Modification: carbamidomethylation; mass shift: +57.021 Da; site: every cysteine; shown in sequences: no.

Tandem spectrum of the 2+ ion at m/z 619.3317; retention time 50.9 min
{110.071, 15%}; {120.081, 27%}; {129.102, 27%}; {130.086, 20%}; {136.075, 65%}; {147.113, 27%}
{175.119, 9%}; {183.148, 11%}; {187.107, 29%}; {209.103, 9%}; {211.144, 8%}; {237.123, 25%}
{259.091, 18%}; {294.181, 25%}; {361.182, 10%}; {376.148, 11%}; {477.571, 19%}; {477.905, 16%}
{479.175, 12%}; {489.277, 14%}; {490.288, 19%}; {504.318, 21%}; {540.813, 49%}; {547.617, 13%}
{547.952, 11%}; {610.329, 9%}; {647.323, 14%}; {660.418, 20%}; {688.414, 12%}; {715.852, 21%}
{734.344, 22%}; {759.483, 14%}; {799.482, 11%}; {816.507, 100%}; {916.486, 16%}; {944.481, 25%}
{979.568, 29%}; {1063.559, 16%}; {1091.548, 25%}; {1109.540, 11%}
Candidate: (+42.01)-DTYGVRPLFK
Posterior probability: 0.99
Lower-ranked matches: n/a
PTMs: acetylation on the N-terminus
Molecular formula: C58H88N14O16
Matched intensity: 72%
Bond coverage: 8 of 9
Protein: Asparagine synthetase [glutamine-hydrolyzing] (ASNS, P08243)
Residues: 138-147
Organism: Homo sapiens
Precursor neutral mass: 1236.649 Da
Fragment annotation:
y7 816.507
immonium Y 136.075
y9(2+) 540.813
y8 979.568
y1 147.113
immonium F 120.081
y1-H2O 129.102
y2 294.181
b8 944.481
b9 1091.548
b6 734.344
y4 504.318
y1-NH3 130.086
y5 660.418
y8(2+) 490.288
b2 259.091
a8 916.486
a9 1063.559
y6 759.483
b4 479.175
y7-NH3 799.482
int(PL-CO) 183.148
precursor-H2O(2+) 610.329
int(PL) 211.144

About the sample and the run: Sample source (organism): Homo sapiens. Protein digestion was performed with trypsin. Precursor fragmentation: HCD.